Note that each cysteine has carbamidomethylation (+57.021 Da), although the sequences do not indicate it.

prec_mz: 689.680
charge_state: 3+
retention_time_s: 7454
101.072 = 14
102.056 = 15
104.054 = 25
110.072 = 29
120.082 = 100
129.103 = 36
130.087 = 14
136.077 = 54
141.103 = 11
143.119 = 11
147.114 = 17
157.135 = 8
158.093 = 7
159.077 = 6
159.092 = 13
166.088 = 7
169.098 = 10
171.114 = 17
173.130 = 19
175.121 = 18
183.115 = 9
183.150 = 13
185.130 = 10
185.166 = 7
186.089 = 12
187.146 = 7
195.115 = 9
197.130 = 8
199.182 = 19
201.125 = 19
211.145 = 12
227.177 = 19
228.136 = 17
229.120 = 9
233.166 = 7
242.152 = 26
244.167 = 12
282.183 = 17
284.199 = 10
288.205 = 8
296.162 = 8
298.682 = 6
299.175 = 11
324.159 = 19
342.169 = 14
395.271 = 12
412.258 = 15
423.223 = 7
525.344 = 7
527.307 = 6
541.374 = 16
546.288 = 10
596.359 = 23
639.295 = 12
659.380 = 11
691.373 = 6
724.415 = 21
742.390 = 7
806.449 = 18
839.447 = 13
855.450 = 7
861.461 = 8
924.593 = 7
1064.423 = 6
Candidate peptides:
* HDLMAAFGGTLNPGASPWPK [0.90]
Modifications: none; Elemental formula: C94H139N25O26S; Bonds covered: 6 of 19; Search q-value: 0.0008; Precursor neutral mass: 2066.018 Da
Fragment annotation:
ion	m/z
Imm-M	104.054
Imm-H	110.072
Imm-F	120.082
y1-H2O	129.103
y1-NH3	130.087
y1	147.114
Imm-W	159.092
y2	244.167
y4	527.307
b6	639.295
y7	742.390
y8	839.447

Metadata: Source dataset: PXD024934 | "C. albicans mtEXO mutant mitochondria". Taxon: Candida albicans. Sample conditions: material: isolated mitochondria; extract: FASP trypsin digest. Proteolytic enzyme: trypsin. Fragmentation was carried out by HCD, with LTQ Orbitrap Elite as the instrument.